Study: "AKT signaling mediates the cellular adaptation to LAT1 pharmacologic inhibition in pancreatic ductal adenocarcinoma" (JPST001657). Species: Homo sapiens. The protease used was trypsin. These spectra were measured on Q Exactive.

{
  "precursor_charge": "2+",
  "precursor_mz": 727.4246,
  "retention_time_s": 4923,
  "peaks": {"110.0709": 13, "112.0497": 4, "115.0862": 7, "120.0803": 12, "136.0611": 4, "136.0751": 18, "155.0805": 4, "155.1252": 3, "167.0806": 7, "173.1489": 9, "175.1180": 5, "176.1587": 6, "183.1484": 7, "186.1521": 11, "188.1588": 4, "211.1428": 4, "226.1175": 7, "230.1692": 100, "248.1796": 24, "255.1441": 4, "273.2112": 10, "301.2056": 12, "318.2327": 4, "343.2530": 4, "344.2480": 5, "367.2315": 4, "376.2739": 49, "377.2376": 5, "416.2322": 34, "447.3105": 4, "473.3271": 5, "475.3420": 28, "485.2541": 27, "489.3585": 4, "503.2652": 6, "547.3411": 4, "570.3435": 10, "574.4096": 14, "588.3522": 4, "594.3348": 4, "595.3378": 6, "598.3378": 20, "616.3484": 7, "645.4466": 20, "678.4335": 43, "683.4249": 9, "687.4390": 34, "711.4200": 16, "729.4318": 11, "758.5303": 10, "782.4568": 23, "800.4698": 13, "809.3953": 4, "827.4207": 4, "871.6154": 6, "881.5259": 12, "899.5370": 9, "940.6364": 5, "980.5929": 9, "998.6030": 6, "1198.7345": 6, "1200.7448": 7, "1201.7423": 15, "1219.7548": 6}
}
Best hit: (+229.16)-ADS(+79.97)LLAVVK(+229.16) (99%)
Elemental formula: C57[13C]8H115N12[15N]2O20P
Monoisotopic mass: 1452.8359 Da
Mass error: -0.8 ppm
Share of listed intensity explained: 56%
Bond coverage: 8 of 8
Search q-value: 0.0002
Neutral mass: 1452.835 Da
Peak identities: [(376.2739, "y1 +K(+229.16)"), (475.3420, "y2 +V"), (574.4096, "y3 +V"), (645.4466, "y4 +A"), (758.5303, "y5 +L"), (871.6154, "y6 +L"), (301.2056, "b1 +(+229.16)-A"), (416.2322, "b2 +D"), (809.3953, "b5 +S(+79.97)LL"), (940.6364, "y7-H3PO4"), (485.2541, "b3-H3PO4"), (598.3378, "b4-H3PO4"), (711.4200, "b5-H3PO4"), (782.4568, "b6-H3PO4"), (881.5259, "b7-H3PO4"), (980.5929, "b8-H3PO4"), (273.2112, "a1"), (678.4335, "parent-H3PO4++"), (230.1692, "tag ion")]